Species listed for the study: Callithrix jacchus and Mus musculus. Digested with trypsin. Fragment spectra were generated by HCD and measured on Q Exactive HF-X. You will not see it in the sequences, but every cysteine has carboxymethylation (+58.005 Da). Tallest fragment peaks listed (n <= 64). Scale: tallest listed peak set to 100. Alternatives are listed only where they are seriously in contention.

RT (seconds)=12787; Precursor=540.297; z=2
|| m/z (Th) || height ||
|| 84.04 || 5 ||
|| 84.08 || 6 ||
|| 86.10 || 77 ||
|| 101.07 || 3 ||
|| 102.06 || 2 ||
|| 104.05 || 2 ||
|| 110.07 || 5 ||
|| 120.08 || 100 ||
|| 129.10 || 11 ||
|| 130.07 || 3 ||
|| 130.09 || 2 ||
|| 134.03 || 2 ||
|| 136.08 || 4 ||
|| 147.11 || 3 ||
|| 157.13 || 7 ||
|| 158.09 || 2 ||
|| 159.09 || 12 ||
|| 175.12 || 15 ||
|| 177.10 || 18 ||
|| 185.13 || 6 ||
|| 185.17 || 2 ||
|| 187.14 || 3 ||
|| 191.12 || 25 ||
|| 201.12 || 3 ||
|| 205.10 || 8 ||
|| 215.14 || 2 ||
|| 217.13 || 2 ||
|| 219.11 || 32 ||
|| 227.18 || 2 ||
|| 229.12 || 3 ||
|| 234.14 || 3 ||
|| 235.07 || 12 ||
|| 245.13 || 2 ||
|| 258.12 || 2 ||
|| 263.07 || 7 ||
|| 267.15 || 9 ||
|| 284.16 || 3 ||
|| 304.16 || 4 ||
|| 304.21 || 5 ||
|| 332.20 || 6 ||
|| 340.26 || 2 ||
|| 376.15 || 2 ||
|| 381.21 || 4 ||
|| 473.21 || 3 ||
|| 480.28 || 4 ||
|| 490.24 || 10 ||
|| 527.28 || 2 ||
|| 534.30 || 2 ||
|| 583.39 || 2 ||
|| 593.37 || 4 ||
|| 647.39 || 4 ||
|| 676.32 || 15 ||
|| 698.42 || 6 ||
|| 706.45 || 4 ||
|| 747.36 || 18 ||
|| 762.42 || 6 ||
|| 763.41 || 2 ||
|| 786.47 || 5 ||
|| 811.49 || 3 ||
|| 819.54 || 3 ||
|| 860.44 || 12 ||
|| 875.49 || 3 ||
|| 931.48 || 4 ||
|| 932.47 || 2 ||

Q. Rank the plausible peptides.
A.
1. GFLDLM[+15.9949]LVR | 90%

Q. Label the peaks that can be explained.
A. 120.08 [imm(F)]; 86.10 [imm(L/I)]; 177.10 [a2]; 175.12 [y1]; 205.10 [b2]; 762.42 [y6]; 698.42 [y6-CH4SO]; 647.39 [y5]; 875.49 [y7]; 201.12 [internal LD-CO]; 229.12 [internal LD]; 534.30 [y4]; 376.15 [internal DLM[+15.9949]]; 104.05 [imm(M)]; 158.09 [y1-NH3]

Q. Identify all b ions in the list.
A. b2.

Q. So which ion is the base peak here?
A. The ion at m/z 120.08 is imm(F), corresponding to the immonium ion of phenylalanine.

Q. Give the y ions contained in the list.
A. y1, y4, y5, y6 and y7.

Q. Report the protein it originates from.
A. Serine/threonine-protein kinase PAK 5 (Pak5, Q8C015, Mus musculus), residues 675 to 683 (not unique: other genes encoding it, 1).